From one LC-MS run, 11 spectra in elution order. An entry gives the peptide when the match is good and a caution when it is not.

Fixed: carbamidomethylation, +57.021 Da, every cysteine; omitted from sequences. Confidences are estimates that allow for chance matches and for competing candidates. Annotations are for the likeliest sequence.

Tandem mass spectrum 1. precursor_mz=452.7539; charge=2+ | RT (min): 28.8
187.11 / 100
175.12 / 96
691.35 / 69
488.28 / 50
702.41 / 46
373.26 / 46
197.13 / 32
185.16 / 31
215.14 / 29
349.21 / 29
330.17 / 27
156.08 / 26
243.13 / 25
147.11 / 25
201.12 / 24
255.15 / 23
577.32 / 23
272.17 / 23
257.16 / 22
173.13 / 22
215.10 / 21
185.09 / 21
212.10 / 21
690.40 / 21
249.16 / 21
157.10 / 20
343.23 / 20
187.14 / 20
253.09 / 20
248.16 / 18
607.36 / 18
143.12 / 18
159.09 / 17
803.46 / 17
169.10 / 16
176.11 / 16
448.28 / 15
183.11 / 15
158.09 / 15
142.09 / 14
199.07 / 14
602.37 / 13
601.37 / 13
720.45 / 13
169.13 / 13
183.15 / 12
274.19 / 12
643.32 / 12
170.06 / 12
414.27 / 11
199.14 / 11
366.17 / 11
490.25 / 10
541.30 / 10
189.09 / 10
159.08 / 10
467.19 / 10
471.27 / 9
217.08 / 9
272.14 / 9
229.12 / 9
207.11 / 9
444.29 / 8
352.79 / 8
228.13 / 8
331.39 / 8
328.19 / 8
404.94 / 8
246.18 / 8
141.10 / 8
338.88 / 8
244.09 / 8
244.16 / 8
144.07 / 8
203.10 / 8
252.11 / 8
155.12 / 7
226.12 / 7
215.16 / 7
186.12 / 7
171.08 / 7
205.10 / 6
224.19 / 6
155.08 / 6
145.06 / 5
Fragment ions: 147.11: y1 +K, 248.16: y2 +T, 349.21: y3 +T, 448.28: y4 +V, 577.32: y5 +E, 690.40: y6 +L, 215.10: b2 +DV, 328.19: b3 +L, 187.11: a2
Match: DVLEVTTK
Certainty: 90%
Other possibilities: none
Modifications: none
Calculated mass: 903.4913 Da
Bonds covered: 6 of 7
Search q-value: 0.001
Species: Madurella mycetomatis
Stretches of unproven order: D1-V2

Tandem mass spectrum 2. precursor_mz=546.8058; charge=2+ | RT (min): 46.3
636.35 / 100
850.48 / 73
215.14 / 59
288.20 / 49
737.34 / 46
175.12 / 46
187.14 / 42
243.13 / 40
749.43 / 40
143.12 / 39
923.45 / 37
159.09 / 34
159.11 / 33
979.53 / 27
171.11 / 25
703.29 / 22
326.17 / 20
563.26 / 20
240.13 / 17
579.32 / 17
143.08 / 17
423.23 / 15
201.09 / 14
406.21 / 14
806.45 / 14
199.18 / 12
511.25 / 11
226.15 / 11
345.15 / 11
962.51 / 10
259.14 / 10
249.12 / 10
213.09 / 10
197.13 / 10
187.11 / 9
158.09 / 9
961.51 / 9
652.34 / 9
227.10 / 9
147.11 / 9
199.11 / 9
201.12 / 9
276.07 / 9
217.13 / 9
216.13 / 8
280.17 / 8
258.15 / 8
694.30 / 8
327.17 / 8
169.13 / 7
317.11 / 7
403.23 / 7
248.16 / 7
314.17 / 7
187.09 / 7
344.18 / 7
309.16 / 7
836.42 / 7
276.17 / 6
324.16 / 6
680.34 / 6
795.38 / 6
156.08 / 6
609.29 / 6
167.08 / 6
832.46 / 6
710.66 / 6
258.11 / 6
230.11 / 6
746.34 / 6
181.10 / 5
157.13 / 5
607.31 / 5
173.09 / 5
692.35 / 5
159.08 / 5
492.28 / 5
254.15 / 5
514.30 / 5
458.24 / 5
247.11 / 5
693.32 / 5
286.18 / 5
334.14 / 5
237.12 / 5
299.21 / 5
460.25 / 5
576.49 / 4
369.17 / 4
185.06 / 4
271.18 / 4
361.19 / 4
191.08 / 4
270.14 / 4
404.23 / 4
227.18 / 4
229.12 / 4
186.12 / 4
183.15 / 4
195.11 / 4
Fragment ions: 175.12: y1 +R, 276.17: y2 +T, 423.23: y3 +F, 579.32: y5 +GV, 636.35: y6 +G, 749.43: y7 +L, 850.48: y8 +T, 243.13: b2 +IE, 344.18: b3 +T, 158.09: y1-NH3, 259.14: y2-NH3, 406.21: y3-NH3, 832.46: y8-H2O, 961.51: y9-H2O, 326.17: b3-H2O, 215.14: a2, 361.19: GGVF internal, 962.51: y9-H2O iso1
Match: IETLGGVFTR
Certainty: 99%
Other possibilities: none
Modifications: none
Calculated mass: 1091.5975 Da
Bonds covered: 7 of 9
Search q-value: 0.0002
Species: Madurella mycetomatis
Stretches of unproven order: I1-E2, G6-V7

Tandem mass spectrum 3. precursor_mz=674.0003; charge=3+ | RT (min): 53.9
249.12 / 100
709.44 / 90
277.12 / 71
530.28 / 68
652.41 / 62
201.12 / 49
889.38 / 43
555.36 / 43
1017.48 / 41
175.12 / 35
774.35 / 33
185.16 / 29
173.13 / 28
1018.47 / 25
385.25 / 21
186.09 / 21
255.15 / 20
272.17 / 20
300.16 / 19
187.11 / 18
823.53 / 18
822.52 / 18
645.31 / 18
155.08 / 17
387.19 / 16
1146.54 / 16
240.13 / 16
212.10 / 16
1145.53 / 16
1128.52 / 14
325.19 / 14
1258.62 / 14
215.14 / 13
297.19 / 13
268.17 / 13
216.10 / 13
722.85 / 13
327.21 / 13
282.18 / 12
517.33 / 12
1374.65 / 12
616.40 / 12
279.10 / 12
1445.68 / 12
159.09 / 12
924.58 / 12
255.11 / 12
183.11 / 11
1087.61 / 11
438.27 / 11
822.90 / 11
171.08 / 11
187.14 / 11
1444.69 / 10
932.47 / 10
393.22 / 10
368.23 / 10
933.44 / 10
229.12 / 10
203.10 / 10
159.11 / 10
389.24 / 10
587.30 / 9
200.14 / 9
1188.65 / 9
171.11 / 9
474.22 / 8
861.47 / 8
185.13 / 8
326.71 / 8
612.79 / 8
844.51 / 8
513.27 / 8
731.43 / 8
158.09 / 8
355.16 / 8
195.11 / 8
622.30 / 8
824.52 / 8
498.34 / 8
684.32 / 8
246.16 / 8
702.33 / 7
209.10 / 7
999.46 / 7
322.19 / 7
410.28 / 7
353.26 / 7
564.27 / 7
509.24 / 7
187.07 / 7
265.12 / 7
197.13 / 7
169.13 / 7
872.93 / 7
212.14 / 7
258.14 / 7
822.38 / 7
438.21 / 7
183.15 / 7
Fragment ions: 175.12: y1 +R, 322.19: y2 +F, 393.22: y3 +A, 530.28: y4 +H, 645.31: y5 +D, 774.35: y6 +E, 889.38: y7 +D, 1017.48: y8 +K, 509.24: y8^2, 1145.53: y9 +Q, 1258.62: y10 +L, 1444.69: y12 +AD, 722.85: y12^2, 822.90: y14^2 +SL, 277.12: b2 +FE, 158.09: y1-NH3, 999.46: y8-H2O, 1128.52: y9-NH3, 564.27: y9-H2O^2, 249.12: a2, 300.16: LAD internal, 387.19: SLAD internal, 1146.54: y9 iso1
Match: FEVSLADLQKDEDHAFR
Certainty: 99%
Other possibilities: none
Modifications: none
Calculated mass: 2018.9698 Da
Bonds covered: 13 of 16
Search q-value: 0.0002
Species: Madurella mycetomatis
Stretches of unproven order: F1-E2, S4-L5, A6-D7

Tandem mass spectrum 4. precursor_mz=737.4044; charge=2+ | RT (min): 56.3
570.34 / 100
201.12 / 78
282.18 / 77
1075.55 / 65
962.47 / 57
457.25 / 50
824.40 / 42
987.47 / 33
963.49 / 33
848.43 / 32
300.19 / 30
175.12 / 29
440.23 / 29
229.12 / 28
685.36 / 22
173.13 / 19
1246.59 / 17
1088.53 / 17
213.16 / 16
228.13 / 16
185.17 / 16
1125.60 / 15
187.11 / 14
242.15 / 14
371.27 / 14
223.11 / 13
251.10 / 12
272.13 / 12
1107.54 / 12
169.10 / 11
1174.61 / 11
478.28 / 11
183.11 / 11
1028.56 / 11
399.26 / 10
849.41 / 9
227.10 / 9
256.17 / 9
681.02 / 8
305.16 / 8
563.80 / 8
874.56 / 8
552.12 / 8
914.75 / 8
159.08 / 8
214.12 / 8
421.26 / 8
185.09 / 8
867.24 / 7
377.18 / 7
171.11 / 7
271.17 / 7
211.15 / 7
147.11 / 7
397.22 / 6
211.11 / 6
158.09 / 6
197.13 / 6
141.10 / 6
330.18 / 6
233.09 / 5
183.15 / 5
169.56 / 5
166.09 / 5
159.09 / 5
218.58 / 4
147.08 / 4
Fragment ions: 175.12: y1 +R, 457.25: y4 +PAN, 570.34: y5 +L, 685.36: y6 +D, 848.43: y7 +Y, 962.47: y8 +N, 1075.55: y9 +I, 1174.61: y10 +V, 187.11: b2 +VS, 300.19: b3 +L, 399.26: b4 +V, 158.09: y1-NH3, 272.13: y2-NH3, 440.23: y4-NH3, 169.10: b2-H2O, 282.18: b3-H2O, 371.27: a4, 173.13: SL-CO internal, 183.11: SL-H2O internal, 183.15: LP-CO internal, 185.17: LV-CO internal, 201.12: SL internal, 211.15: LP internal, 213.16: LV internal, 228.13: IN internal, 229.12: DL internal
Match: VSLVINYDLPANR
Certainty: 99%
Other possibilities: none
Modifications: none
Calculated mass: 1472.7987 Da
Bonds covered: 9 of 12
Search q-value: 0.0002
Species: Madurella mycetomatis
Stretches of unproven order: V1-S2, P10-N12

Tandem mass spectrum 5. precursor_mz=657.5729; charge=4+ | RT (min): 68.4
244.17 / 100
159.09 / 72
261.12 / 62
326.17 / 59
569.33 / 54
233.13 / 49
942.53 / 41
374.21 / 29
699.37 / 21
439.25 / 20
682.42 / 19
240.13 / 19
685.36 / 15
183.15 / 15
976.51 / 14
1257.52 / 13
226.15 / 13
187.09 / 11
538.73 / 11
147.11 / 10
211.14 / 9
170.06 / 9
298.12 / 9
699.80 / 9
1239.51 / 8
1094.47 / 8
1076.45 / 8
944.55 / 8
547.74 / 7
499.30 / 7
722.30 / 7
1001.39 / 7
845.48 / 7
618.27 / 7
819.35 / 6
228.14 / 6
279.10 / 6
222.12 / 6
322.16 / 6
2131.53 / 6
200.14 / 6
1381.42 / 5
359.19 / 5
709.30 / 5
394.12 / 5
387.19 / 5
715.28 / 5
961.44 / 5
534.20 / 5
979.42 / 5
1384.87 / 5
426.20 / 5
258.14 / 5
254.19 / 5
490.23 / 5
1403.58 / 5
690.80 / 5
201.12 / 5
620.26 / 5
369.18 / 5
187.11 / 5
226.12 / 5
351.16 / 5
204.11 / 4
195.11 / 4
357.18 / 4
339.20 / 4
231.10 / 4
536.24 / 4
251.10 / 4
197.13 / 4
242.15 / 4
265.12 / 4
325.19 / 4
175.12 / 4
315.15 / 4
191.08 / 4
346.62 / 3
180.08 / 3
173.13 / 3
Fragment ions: 147.11: y1 +K, 244.17: y2 +P, 359.19: y3 +D, 569.33: y5 +PL, 682.42: y6 +L, 845.48: y7 +Y, 942.53: y8 +P, 258.14: b2 +EK, 387.19: b3 +E, 979.42: b8, 1094.47: b9 +D, 547.74: b9^2, 1257.52: b10 +Y, 722.30: b11^2 +W, 226.15: y2-H2O, 240.13: b2-H2O, 369.18: b3-H2O, 426.20: b4-H2O, 961.44: b8-H2O, 1076.45: b9-H2O, 538.73: b9-H2O^2, 1239.51: b10-H2O, 620.26: b10-H2O^2, 183.15: IP-CO internal, 211.14: IP internal, 233.13: PY-CO internal, 242.15: QI internal, 251.10: YD-CO internal, 261.12: PY internal, 279.10: YD internal, 315.15: WQ internal, 326.17: PLD internal, 339.20: QIP internal, 374.21: IPY internal, 394.12: YDD internal, 439.25: LPLD internal, 536.24: KEYD internal, 699.37: PYLPLD internal, 159.09: imm(W)
Match: EKEGKEYDDYWQIPYLPLDPK picked at isotope +1
Certainty: 98%
Other possibilities: none
Modifications: none
Calculated mass: 2625.2639 Da
Bonds covered: 13 of 20
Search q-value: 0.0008
Species: Madurella mycetomatis
Stretches of unproven order: E1-K2, G4-D8, Q12-I13, P17-L18

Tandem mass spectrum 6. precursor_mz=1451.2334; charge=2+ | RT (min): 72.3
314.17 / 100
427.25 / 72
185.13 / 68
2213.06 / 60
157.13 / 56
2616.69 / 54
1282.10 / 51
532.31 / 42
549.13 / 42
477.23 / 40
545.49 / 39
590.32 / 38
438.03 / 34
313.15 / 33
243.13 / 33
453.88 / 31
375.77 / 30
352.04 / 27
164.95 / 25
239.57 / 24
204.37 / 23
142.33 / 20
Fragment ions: 532.31: y6, 185.13: b2 +AI, 314.17: b3 +E, 427.25: b4 +I, 590.32: b5 +Y, 157.13: a2, 313.15: PSQ internal
Match: AIEIYVPSQYVEQSELEKFDGISAGK picked at isotope +1
Certainty: 50%
Other possibilities: other 50%

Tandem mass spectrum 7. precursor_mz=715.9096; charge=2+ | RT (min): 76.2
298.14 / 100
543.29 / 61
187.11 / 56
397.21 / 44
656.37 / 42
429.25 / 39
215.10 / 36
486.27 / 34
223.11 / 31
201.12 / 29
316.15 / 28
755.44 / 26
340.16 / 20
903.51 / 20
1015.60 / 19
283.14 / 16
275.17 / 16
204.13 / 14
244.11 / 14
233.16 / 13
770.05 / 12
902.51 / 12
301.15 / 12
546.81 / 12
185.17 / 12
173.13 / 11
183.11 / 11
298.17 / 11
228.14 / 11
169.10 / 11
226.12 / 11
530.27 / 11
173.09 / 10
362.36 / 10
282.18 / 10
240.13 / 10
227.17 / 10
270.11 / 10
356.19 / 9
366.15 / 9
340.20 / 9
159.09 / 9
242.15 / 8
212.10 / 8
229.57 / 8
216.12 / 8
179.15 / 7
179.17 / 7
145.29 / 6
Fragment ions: 204.13: y2 +GK, 275.17: y3 +A, 429.25: y5 +PG, 486.27: y6 +G, 543.29: y7 +G, 656.37: y8 +L, 755.44: y9 +V, 902.51: y10 +F, 1015.60: y11 +I, 215.10: b2 +DV, 316.15: b3 +T, 298.14: b3-H2O, 397.21: b4-H2O, 187.11: a2, 173.13: VT-CO internal, 183.11: VT-H2O internal, 201.12: VT internal, 212.10: GGP internal, 226.12: PGA internal, 228.14: LGG internal, 283.14: GPGA internal, 903.51: y10 iso1
Match: DVTVIFVLGGPGAGK picked at isotope +1
Certainty: 99%
Other possibilities: none
Modifications: none
Calculated mass: 1428.7977 Da
Bonds covered: 11 of 14
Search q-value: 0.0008
Species: Madurella mycetomatis
Stretches of unproven order: D1-V2, P11-G12, G14-K15

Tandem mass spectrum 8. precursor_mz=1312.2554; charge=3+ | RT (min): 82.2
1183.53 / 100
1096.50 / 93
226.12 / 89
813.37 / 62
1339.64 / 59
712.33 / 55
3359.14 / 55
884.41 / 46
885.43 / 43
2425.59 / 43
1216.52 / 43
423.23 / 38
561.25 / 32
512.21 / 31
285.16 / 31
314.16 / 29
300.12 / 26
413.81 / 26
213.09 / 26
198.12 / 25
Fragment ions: 423.23: y3 +FEK, 712.33: y6 +GTM, 813.37: y7 +T, 884.41: y8 +A, 1096.50: y10 +PD, 1183.53: y11 +S, 1339.64: y13 +GV, 198.12: PQ-CO internal, 213.09: PD internal, 226.12: PQ internal, 300.12: SPD internal
Match: YLDSTFCTWYATGGSTSETPQLQGVSPDATGTMFEK picked at isotope +1
Certainty: 60%
Other possibilities: other 40%

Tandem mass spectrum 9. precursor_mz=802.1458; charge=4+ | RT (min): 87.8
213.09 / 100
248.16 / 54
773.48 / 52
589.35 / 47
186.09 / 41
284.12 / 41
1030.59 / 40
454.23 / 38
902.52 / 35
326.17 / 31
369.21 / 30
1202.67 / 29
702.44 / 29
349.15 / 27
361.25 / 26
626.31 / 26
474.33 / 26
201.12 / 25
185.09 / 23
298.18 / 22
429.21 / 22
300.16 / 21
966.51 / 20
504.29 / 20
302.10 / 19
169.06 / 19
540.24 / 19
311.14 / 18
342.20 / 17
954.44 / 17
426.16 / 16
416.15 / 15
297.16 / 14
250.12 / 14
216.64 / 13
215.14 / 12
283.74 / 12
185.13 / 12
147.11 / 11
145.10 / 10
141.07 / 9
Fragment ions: 147.11: y1 +K, 248.16: y2 +T, 361.25: y3 +I, 474.33: y4 +L, 589.35: y5 +D, 702.44: y6 +L, 773.48: y7 +A, 902.52: y8 +E, 1030.59: y9 +Q, 1202.67: y11 +TA, 186.09: b2 +AN, 349.15: b3 +Y, 169.06: b2-NH3, 185.09: PD-CO internal, 185.13: AL internal, 213.09: PD internal, 215.14: IT internal, 284.12: APD internal, 300.16: ALD internal, 302.10: GDE internal, 326.17: PDI internal, 429.21: QTAQ internal, 454.23: PDIQ internal, 626.31: PDIQTA internal
Match: ANYGQSAGNVGDEGGVAPDIQTAQEALDLITK picked at isotope +3
Certainty: 90%
Other possibilities: none
Modifications: none
Calculated mass: 3201.5426 Da
Bonds covered: 12 of 31
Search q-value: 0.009
Species: Madurella mycetomatis
Stretches of unproven order: A1-N2, G4-Q21, T22-A23

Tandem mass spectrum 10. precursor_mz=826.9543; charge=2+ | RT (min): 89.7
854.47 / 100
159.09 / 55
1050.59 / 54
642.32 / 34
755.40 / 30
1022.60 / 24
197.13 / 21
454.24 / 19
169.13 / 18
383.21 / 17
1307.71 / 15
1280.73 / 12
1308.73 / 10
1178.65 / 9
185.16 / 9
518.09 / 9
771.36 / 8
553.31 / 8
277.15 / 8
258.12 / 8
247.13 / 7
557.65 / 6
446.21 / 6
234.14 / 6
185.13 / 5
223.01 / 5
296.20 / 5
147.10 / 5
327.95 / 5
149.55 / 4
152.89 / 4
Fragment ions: 247.13: y2 +LD, 642.32: b5, 755.40: b6 +L, 854.47: b7 +V, 1050.59: b9 +PV, 1307.71: b11 +WA, 1022.60: a9, 169.13: VP-CO internal, 197.13: VP internal, 258.12: WA internal, 383.21: PVW internal, 454.24: PVWA internal, 553.31: PVWAV internal, 159.09: imm(W)
Match: RQLEDLVPVWAVLD
Certainty: 90%
Other possibilities: none
Modifications: none
Calculated mass: 1651.8934 Da
Bonds covered: 6 of 13
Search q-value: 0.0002
Species: Madurella mycetomatis
Stretches of unproven order: R1-D5, P8-V9, W10-A11, L13-D14

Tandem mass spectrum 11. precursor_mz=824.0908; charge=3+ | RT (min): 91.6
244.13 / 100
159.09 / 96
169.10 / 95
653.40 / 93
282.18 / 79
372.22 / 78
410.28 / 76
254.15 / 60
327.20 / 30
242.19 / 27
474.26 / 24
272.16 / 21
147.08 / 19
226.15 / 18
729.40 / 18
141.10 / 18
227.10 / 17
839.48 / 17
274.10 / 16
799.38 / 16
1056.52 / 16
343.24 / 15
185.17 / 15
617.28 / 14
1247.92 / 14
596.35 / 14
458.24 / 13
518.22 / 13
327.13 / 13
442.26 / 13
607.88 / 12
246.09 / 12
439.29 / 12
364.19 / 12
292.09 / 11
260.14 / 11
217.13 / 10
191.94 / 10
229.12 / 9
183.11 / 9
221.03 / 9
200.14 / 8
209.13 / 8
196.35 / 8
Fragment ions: 147.08: y1 +Q, 244.13: y2 +P, 372.22: y3 +K, 653.40: y6 +PAI, 327.20: y6^2, 839.48: y7 +W, 272.16: b3 +GTI, 729.40: b7, 227.10: y2-NH3, 254.15: b3-H2O, 141.10: PA-CO internal, 169.10: PA internal, 226.15: KP internal, 242.19: IK internal, 246.09: MN internal, 274.10: SDA internal, 282.18: PAI internal, 410.28: PAIK internal, 159.09: imm(W)
Match: GTIVMNLLSDAAQSETWPAIKPQ
Certainty: 90%
Other possibilities: none
Modifications: none
Calculated mass: 2469.2574 Da
Bonds covered: 7 of 22
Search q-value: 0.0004
Species: Madurella mycetomatis
Stretches of unproven order: G1-I3, V4-L7, L8-T16, P18-I20

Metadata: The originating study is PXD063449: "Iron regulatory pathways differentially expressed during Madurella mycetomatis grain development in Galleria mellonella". The origin of the sample is Madurella mycetomatis. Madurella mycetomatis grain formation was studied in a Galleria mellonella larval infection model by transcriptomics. Recorded for this sample: strain: MM55; material: mycelia; treatment: iron limitation; time: 7 days; medium: iron-deplete yeast nitrogen base with glucose and glutamine, pH 6.5; extract: SDS lysate, FASP tryptic digest. Protease for the digest: trypsin. The measurements used Q Exactive as the mass spectrometer and HCD for fragmentation.